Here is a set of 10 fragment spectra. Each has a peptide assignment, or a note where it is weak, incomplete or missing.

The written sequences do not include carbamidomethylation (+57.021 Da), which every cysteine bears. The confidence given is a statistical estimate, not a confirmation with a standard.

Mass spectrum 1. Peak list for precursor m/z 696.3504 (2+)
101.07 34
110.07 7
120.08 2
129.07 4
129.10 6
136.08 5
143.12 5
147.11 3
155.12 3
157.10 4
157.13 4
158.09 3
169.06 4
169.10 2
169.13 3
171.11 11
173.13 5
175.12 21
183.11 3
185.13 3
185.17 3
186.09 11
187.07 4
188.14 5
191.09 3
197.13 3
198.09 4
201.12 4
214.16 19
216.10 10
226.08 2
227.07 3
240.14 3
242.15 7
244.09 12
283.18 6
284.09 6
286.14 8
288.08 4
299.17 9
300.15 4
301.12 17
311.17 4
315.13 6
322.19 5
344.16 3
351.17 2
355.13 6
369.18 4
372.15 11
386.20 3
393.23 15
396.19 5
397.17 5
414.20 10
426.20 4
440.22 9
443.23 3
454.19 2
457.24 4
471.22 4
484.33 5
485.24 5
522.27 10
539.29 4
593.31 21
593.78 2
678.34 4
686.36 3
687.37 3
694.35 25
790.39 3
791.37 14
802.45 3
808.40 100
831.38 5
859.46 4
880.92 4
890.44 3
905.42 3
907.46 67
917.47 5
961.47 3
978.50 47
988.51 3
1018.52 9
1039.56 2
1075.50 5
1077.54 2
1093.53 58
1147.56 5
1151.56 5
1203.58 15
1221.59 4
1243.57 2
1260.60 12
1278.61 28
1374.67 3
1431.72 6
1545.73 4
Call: no reliable match

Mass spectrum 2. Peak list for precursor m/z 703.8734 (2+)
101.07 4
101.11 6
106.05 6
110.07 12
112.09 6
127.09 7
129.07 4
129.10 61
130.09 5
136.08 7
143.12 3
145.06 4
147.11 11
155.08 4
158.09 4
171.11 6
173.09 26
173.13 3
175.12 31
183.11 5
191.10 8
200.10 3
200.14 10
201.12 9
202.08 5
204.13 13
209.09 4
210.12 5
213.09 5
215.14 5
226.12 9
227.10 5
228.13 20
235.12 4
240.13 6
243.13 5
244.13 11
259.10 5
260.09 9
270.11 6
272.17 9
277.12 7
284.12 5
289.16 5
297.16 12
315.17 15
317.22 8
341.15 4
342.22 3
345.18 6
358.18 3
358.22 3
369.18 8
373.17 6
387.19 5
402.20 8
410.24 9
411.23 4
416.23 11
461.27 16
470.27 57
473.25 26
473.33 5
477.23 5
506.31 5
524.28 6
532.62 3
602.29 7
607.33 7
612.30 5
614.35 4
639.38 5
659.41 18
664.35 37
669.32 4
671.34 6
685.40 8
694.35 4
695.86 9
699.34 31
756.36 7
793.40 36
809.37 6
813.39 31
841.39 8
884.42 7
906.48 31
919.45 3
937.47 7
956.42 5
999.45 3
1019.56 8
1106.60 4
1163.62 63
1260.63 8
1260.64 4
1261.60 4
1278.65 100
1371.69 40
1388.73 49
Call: KGDAILASYGAANR (prob. 25%); alternatively KDGAILASYGAANR (prob. 20%); alternatively none of these (prob. 55%)
These differ by one swap of neighbours.
Assignments for the first candidate:
ion	m/z
y1+ +R	175.12
y2+ +N	289.16
y8+	809.37
y11+ +AIL	1106.60
y13+ +GD	1278.65
b11++	524.28
y1-NH3+	158.09
y13-H2O+	1260.63
y13-NH3+	1261.60
b3-NH3+	284.12
a1+	101.11
R-NH3 immonium	112.09
Y immonium	136.08

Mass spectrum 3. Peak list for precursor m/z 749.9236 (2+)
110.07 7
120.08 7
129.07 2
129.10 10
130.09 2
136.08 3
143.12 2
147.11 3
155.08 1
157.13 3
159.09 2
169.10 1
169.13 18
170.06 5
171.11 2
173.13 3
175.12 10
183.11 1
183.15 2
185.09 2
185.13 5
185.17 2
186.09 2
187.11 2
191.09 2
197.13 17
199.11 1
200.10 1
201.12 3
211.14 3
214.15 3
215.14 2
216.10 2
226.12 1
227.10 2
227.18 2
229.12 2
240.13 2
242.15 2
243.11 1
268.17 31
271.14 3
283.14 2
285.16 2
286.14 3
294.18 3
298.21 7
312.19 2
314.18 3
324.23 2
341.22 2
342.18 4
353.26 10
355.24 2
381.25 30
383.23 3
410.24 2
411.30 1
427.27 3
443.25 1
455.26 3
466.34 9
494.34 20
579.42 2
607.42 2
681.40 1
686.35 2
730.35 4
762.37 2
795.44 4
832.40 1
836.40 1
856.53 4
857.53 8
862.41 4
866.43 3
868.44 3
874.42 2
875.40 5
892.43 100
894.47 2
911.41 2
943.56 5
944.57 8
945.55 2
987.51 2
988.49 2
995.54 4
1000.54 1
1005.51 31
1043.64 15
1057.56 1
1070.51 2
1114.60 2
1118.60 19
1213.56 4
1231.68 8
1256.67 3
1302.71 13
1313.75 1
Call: unknown

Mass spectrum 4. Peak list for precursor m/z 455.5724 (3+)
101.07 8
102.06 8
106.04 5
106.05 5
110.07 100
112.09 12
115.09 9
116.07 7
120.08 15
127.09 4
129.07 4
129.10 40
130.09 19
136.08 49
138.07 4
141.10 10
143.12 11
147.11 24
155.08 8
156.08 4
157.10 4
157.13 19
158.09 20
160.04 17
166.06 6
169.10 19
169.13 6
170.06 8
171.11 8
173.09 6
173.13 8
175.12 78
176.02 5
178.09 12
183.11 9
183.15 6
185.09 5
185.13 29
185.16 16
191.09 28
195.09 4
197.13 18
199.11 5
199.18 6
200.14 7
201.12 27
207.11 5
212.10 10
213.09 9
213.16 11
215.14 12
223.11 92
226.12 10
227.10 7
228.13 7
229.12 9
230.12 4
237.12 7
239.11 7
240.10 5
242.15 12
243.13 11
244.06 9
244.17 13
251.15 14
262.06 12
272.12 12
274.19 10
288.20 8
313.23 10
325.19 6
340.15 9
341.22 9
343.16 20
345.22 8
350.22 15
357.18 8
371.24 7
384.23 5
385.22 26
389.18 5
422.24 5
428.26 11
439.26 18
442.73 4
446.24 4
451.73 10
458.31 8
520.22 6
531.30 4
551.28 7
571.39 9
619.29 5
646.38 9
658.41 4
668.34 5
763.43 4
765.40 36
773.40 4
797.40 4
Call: no confident match

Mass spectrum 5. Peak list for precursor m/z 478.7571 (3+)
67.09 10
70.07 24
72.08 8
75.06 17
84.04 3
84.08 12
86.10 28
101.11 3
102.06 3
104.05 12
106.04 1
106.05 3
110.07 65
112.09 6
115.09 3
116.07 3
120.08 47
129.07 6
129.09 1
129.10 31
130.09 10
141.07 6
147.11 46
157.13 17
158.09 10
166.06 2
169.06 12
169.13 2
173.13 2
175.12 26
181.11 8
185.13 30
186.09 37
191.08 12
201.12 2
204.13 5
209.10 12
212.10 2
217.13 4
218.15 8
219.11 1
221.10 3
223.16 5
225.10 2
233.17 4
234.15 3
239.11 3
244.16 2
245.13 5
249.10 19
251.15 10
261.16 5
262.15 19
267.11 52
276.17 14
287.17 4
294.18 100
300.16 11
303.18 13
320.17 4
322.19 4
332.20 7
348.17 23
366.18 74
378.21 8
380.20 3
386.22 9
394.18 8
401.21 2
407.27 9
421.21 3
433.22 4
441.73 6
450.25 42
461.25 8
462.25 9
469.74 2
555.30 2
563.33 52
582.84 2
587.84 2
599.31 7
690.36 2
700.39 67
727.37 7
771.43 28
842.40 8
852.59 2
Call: unidentified

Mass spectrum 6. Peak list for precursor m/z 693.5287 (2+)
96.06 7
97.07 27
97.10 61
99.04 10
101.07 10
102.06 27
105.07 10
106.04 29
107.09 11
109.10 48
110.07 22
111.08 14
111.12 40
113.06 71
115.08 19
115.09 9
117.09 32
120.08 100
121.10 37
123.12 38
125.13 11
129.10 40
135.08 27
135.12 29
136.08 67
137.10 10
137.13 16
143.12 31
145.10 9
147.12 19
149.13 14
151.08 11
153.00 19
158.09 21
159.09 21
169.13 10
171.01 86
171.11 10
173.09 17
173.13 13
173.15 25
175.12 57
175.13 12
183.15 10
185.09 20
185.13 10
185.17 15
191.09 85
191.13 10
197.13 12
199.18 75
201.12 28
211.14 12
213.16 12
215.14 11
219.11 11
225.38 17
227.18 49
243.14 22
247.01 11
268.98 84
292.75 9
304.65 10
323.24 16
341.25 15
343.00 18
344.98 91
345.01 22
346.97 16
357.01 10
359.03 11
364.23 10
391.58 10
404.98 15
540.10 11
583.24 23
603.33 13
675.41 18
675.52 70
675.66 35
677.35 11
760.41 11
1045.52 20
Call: not identified

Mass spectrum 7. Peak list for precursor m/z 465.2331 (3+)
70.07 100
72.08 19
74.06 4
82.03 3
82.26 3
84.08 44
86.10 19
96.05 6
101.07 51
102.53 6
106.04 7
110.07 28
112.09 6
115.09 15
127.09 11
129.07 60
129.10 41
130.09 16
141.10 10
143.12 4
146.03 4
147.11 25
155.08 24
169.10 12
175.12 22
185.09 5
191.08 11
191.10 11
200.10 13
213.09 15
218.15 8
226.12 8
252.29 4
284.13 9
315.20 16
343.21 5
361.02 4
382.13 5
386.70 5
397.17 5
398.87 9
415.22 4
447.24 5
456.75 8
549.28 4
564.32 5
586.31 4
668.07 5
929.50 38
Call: unidentified

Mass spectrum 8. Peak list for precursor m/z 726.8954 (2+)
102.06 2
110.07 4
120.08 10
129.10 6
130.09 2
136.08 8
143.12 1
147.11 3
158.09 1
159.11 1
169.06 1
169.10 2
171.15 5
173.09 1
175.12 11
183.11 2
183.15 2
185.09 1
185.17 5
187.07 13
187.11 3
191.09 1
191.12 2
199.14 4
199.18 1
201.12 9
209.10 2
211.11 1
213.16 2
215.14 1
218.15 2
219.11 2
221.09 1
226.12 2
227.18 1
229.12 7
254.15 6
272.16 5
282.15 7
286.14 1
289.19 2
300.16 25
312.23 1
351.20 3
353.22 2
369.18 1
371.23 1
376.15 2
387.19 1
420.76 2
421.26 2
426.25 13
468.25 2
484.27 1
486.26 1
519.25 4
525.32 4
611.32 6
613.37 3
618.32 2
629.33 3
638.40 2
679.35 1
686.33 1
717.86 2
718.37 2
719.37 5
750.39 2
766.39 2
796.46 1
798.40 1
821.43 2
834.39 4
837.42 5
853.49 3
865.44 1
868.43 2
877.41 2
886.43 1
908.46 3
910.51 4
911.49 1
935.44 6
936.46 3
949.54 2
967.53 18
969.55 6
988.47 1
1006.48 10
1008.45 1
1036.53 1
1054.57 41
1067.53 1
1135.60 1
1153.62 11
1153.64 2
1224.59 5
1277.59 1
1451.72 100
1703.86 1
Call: unidentified

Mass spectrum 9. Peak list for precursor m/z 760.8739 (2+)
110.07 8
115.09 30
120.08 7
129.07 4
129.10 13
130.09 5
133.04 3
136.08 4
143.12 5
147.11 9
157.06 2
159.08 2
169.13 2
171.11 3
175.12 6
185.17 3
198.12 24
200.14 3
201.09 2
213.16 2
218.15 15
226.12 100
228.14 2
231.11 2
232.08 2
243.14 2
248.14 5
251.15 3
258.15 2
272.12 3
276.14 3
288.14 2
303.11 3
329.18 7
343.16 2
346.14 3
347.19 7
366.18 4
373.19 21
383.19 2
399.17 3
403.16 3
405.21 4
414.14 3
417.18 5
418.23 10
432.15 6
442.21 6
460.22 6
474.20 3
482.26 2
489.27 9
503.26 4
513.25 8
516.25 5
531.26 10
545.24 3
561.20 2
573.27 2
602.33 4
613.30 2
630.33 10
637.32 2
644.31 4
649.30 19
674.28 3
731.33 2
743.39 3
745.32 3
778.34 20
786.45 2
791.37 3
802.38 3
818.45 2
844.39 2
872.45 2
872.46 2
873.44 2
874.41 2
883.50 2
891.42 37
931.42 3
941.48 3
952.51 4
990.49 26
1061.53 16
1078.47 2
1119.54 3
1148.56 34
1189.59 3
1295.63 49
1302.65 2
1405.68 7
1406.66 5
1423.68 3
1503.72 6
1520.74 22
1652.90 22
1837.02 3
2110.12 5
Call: not identified

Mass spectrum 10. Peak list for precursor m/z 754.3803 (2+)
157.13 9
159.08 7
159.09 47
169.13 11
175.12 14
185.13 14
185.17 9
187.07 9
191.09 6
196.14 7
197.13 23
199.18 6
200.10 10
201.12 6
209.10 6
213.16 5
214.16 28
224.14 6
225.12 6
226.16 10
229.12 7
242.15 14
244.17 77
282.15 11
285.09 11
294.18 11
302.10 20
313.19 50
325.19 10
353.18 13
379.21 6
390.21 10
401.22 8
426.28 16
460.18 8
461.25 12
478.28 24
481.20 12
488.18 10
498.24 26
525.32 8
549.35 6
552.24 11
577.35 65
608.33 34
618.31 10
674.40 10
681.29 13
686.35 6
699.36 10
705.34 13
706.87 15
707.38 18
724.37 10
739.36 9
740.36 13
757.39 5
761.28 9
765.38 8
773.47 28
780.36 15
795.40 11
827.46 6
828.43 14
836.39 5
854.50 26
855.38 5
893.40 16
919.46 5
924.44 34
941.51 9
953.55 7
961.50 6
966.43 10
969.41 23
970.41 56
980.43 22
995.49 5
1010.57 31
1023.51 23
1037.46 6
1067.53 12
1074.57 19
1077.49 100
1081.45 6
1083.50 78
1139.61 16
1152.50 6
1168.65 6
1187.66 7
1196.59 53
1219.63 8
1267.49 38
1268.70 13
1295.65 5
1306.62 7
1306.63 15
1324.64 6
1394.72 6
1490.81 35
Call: LAQLIDDMFASQR (prob. 90%)
Precursor mass error: -2.7 ppm
Backbone bonds with an ion: 8 of 12
Protein match: Peptide deformylase (def1, A0ABY3YYM1)
Organism: Streptomyces rimosus
Order not shown by the fragments: L1-A2, M8-F9, S11-Q12
Assignments:
ion	m/z
y1+ +R	175.12
y3+ +SQ	390.21
y4+ +A	461.25
y6+ +MF	739.36
y8+ +DD	969.41
b2+ +LA	185.13
b3+ +Q	313.19
b4+ +L	426.28
y11-NH3+	1306.62
a2+	157.13

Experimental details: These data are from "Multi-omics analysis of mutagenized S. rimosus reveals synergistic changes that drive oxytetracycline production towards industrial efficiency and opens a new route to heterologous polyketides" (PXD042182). Organism: Streptomyces rimosus subsp. rimosus. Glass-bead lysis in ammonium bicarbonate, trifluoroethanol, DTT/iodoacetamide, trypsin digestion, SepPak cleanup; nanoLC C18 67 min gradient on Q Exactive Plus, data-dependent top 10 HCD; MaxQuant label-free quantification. Proteolysis was carried out with trypsin. The software merged each recognised isotope cluster into one peak at charge 1.